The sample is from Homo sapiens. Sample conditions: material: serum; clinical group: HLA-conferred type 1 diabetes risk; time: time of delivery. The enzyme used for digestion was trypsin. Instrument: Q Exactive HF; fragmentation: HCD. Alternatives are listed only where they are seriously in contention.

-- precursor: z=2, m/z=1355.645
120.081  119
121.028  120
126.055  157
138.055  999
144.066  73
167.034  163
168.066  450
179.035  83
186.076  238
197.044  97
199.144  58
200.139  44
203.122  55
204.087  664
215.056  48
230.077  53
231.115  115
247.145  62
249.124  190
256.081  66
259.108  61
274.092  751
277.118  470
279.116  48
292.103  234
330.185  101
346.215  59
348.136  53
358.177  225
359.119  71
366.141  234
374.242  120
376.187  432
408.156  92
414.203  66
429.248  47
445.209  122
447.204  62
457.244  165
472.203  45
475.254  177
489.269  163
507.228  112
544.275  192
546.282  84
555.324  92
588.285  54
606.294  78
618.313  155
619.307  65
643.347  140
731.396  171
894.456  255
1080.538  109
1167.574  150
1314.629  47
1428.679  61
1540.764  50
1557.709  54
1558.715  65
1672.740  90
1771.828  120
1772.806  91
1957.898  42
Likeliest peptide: EFVVMFSVVDENFSWYLEDNIK (0.99)
Modified residues: none; Elemental formula: C127H180N26O38S; Monoisotopic mass: 2709.2673 Da; Explained intensity: 39%; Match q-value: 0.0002; Protein match: Ceruloplasmin (CP, P00450); Protein positions: 216-237; Species: Homo sapiens
Ions assigned:
  374.24 y3
  489.27 y4
  618.31 y5
  731.40 y6
  894.46 y7
  1080.54 y8
  1167.57 y9
  1314.63 y10
  1428.68 y11
  1557.71 y12
  1672.74 y13
  1771.83 y14
  1957.90 y16
  277.12 b2
  376.19 b3
  475.25 b4
  606.29 b5
  259.11 b2-H2O
  358.18 b3-H2O
  457.24 b4-H2O
  588.29 b5-H2O
  249.12 a2
  330.19 int. VVM
  346.22 int. FVV
  359.12 int. DEN
  472.20 int. LEDN
  120.08 F immonium
  1558.72 y12 isotope